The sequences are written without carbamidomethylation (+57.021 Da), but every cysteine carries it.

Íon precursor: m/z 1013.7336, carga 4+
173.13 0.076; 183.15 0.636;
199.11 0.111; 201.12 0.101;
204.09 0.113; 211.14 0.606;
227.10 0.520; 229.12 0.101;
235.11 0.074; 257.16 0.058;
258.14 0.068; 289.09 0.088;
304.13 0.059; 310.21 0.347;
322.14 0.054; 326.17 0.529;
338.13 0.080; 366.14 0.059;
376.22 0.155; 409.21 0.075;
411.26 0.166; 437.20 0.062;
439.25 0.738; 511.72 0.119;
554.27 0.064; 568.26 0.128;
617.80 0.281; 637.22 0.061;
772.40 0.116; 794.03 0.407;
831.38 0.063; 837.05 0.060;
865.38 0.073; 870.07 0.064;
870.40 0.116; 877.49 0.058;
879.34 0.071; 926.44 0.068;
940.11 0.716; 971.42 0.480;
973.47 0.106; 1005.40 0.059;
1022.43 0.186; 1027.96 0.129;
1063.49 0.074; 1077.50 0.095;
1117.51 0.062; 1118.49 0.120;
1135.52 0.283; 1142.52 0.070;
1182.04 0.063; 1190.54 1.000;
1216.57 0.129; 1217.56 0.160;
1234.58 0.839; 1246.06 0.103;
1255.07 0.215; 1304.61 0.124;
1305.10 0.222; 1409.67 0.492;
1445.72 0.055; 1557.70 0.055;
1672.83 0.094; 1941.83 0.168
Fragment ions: 1304.61 = y21(2+); 870.07 = y21(3+); 1409.67 = y23(2+); 940.11 = y23(3+); 1135.52 = b11; 568.26 = b11(2+); 1234.58 = b12; 617.80 = b12(2+); 1305.10 = b23(2+); 870.40 = b23(3+); 1117.51 = b11-H2O; 1118.49 = b11-NH3; 1216.57 = b12-H2O; 1217.56 = b12-NH3; 310.21 = VPL internal
Proposed sequence: ADINAVNEHGNVPLHYACFWGQDQVAESGQRRWAR 0.60

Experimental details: Digestion enzyme: trypsin. Frag. method: HCD.